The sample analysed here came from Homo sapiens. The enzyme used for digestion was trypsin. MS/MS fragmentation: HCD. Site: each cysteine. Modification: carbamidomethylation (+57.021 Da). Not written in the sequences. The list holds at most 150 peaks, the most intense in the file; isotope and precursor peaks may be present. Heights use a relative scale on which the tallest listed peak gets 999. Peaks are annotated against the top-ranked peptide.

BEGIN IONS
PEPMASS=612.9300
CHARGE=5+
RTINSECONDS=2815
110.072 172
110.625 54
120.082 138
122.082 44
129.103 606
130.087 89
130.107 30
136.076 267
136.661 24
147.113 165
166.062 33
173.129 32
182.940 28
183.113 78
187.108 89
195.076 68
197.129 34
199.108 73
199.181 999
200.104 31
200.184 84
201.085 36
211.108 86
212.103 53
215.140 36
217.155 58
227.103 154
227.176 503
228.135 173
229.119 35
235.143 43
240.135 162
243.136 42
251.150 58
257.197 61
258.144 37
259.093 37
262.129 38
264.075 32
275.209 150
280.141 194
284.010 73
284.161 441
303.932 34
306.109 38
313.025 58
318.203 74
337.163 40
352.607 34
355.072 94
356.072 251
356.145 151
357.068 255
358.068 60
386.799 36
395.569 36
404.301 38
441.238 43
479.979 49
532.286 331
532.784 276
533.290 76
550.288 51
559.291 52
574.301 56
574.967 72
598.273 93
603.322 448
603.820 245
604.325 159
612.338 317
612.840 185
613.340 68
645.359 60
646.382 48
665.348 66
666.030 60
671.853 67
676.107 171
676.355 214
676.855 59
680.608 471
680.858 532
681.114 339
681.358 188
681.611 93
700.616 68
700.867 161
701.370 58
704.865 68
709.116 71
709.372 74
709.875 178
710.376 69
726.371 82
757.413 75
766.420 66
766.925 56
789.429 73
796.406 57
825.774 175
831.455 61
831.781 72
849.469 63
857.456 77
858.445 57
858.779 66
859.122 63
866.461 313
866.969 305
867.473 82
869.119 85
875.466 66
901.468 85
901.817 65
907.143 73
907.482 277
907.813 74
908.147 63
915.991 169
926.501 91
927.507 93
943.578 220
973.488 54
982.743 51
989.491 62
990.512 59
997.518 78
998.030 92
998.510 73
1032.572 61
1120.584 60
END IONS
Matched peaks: 129.103 (y1-H2O); 130.087 (y1-NH3); 130.107 (y1-H2O isotope); 136.076 (immonium Y); 147.113 (y1); 199.181 (a2); 200.184 (a2 isotope); 227.176 (b2); 257.197 (y2-H2O); 275.209 (y2); 356.145 (internal PEE); 550.288 (b5-NH3); 598.273 (internal PEEIE); 645.359 (y10^2+); 646.382 (y5); 665.348 (y16^3+); 700.867 (y11-H2O^2+); 701.370 (y11-H2O^2+ isotope); 709.875 (y11^2+); 710.376 (y11^2+ isotope); 726.371 (internal PEEIEK); 757.413 (y6-H2O); 766.420 (y12^2+); 766.925 (y12^2+ isotope); 857.456 (y14-H2O^2+); 866.461 (y14^2+); 866.969 (y14^2+ isotope); 867.473 (y14^2+ 2nd isotope); 907.143 (y22^3+); 907.482 (y15-NH3^2+); 915.991 (y15^2+); 997.518 (y16^2+); 1032.572 (y8)
Possible peptides:
1) ILNPEEIEKYVAEIEKEKEENEKKK as its M+1 isotope - weak, 55%
2) ILN[+0.9840]PEEIEKYVAEIEKEKEENEKKK - very weak, 30%
A deamidated peptide is hard to tell from a heavier isotope of the unmodified one.
Protein match: Proteasome subunit alpha type-7 (PSMA7, O14818)
Position in protein: 219-243
Taxon: Homo sapiens
Precursor neutral mass: 3059.614 Da (M+1 peak)